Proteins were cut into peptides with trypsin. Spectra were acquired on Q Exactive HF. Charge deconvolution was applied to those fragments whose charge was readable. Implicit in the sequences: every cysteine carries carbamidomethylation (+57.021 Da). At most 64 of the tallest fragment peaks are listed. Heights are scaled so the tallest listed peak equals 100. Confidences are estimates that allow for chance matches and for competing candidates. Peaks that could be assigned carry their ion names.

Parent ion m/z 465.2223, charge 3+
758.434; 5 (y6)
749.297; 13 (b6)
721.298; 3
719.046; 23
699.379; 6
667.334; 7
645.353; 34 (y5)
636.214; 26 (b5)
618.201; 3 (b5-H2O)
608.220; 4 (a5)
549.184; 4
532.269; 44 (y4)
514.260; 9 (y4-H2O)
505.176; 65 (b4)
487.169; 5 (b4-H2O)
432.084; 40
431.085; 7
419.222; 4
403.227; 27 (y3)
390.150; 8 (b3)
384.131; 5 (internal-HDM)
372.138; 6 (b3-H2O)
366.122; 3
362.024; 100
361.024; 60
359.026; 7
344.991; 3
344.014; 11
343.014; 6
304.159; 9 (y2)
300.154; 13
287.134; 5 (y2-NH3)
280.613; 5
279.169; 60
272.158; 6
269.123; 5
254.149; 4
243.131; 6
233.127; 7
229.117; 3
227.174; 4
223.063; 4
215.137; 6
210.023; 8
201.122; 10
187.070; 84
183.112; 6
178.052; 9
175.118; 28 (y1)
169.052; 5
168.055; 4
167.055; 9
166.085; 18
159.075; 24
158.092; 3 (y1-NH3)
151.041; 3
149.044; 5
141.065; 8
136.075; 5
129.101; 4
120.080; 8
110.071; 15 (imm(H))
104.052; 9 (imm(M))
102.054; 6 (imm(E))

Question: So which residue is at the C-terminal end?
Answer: R = arginine.

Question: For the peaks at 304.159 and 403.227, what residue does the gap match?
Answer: Observed difference: 99.068. Matching residue: valine (V). Residue mass: 99.068.

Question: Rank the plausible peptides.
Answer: DHHDMLLEVER, high

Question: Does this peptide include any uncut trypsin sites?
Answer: No missed cleavages.

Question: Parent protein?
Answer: Unconventional myosin-VIIa (Myo7a, P97479), residues 730 to 740.

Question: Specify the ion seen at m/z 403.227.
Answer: m/z 403.227 is labelled y3, which refers to the last 3 residues (VER), charge 1+.

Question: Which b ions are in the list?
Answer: b3, b4, b5 and b6.